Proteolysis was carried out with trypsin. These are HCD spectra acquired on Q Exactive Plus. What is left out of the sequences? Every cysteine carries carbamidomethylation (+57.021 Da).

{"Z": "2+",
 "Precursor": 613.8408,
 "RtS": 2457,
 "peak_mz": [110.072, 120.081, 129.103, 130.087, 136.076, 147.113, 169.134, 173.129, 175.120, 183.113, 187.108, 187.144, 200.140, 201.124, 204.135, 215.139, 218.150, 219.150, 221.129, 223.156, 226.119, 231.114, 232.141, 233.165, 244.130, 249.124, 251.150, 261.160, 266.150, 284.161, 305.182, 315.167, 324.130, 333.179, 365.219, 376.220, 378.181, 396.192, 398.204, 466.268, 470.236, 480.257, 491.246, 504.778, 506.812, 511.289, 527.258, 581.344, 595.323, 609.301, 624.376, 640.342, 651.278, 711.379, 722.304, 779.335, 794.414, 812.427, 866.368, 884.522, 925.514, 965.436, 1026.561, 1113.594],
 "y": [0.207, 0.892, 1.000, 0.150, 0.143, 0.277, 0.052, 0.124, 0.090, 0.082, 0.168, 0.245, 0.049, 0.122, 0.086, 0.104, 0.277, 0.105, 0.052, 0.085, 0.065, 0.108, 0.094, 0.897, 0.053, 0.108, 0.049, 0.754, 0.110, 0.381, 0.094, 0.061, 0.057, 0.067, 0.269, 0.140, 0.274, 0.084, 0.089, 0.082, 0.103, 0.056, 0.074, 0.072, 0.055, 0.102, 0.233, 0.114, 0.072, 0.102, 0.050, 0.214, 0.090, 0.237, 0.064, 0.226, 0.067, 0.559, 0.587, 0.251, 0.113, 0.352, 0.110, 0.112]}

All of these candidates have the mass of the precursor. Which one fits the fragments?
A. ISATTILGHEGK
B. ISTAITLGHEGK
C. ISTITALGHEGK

Candidate C, ISTITALGHEGK. Matched b and y ions stand at 9 for A, 10 for B and 12 for C.

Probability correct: 99%
What each peak is:
147.113 → y1
204.135 → y2
333.179 → y3
470.236 → y4
527.258 → y5
640.342 → y6
711.379 → y7
812.427 → y8
925.514 → y9
1026.561 → y10
1113.594 → y11
201.124 → b2
129.103 → y1-H2O
130.087 → y1-NH3
187.108 → y2-NH3
315.167 → y3-H2O
794.414 → y8-H2O
398.204 → y8-NH3^2
504.778 → y10-H2O^2
183.113 → b2-H2O
284.161 → b3-H2O
173.129 → a2
324.130 → GHE internal
110.072 → immonium H